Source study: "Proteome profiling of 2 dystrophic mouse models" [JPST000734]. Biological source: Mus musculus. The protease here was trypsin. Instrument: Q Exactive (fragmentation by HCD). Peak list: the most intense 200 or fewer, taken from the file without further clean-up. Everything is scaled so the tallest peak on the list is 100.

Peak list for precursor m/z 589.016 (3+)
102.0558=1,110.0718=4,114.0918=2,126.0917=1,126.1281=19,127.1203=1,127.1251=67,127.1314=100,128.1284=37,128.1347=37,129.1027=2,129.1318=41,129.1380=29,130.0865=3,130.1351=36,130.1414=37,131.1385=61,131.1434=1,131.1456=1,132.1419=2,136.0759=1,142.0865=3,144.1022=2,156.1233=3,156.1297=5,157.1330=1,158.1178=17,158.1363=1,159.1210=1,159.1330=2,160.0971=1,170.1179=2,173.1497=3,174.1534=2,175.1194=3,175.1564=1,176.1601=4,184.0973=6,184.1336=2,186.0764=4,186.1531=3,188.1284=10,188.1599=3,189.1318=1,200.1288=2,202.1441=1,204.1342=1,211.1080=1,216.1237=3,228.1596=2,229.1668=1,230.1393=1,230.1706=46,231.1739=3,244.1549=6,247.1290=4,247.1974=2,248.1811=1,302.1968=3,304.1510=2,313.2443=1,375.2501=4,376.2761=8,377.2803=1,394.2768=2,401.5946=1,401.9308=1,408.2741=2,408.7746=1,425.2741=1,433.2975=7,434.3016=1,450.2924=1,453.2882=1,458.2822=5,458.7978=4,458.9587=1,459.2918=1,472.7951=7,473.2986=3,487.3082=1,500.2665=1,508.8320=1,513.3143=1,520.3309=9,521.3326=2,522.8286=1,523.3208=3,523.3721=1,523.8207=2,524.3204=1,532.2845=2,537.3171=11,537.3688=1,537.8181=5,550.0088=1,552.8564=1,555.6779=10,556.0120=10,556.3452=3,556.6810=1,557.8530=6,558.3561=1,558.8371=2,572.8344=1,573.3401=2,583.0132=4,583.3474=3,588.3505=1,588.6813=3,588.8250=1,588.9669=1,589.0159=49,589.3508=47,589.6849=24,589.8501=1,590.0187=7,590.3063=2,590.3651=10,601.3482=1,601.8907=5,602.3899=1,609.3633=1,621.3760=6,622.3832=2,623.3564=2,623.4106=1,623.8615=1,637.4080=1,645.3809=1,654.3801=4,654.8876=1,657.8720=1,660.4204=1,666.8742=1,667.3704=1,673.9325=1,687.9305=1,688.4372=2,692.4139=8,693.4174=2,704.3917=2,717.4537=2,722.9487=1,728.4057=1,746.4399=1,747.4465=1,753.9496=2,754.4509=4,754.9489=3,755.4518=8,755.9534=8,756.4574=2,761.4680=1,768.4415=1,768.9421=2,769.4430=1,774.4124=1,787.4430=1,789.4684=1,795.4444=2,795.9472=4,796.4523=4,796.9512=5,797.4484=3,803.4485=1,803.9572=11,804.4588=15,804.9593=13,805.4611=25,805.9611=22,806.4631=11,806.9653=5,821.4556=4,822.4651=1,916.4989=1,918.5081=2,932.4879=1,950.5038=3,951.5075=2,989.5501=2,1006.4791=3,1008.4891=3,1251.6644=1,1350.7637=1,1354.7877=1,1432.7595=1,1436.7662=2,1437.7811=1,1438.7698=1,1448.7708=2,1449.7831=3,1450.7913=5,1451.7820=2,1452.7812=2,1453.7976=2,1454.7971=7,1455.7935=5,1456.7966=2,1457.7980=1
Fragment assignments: 127.1314 is reporter ion, 127.1251 is reporter ion, 131.1385 is reporter ion, 589.0159 is prec(3+), 589.3508 is prec(3+) 13C, 230.1706 is tag ion, 129.1318 is reporter ion, 128.1284 is reporter ion, 128.1347 is reporter ion, 130.1414 is reporter ion, 130.1351 is reporter ion, 129.1380 is reporter ion, 589.6849 is prec(3+) 13C2, 126.1281 is reporter ion, 537.3171 is b(4)(2+), 520.3309 is y(3), 376.2761 is y(1), 692.4139 is y(5), 433.2975 is y(2), 472.7951 is b(3)(2+), 590.0187 is prec(3+) 13C3, 621.3760 is y(4), 537.8181 is b(4)(2+) 13C, 458.2822 is b(1), 583.0132 is prec-18(3+), 821.4556 is y(6), 654.3801 is y(8)(2+), 950.5038 is y(7), 231.1739 is tag ion 13C, 473.2986 is b(3)(2+) 13C, 583.3474 is prec-18(3+) 13C, 622.3832 is y(4) 13C, 623.3564 is b(6)(2+), 408.2741 is b(2)(2+), 521.3326 is y(3) 13C, 132.1419 is reporter ion 13C, 693.4174 is y(5) 13C, 951.5075 is y(7) 13C, 102.0558 is Imm-E, 666.8742 is b(7)(2+), 131.1434 is reporter ion, 822.4651 is y(6) 13C, 572.8344 is b(5)(2+), 127.1203 is reporter ion, 667.3704 is b(7)(2+) 13C, 645.3809 is y(8)-18(2+), 377.2803 is y(1) 13C, 654.8876 is y(8)(2+) 13C, 803.4485 is y(6)-18, 434.3016 is y(2) 13C, 932.4879 is y(7)-18, 623.8615 is b(6)(2+) 13C, 657.8720 is b(7)-18(2+), 408.7746 is b(2)(2+) 13C, 131.1456 is reporter ion
Possible peptides: {"(tmt)-K(succ)K(tmt)EEATSGK(tmt)": 0.90}
PTMs: a TMT 6/10/11-plex tag on the N-terminus, succinylation on K1, a TMT 6/10/11-plex tag on K2 and a TMT 6/10/11-plex tag on K9 | Elemental formula: C68[13C]12H136N15[15N]3O25 | Calculated mass: 1764.0238 Da | Explained intensity: 63% | Cleavages seen: 8 of 8 | Order not shown by the fragments: none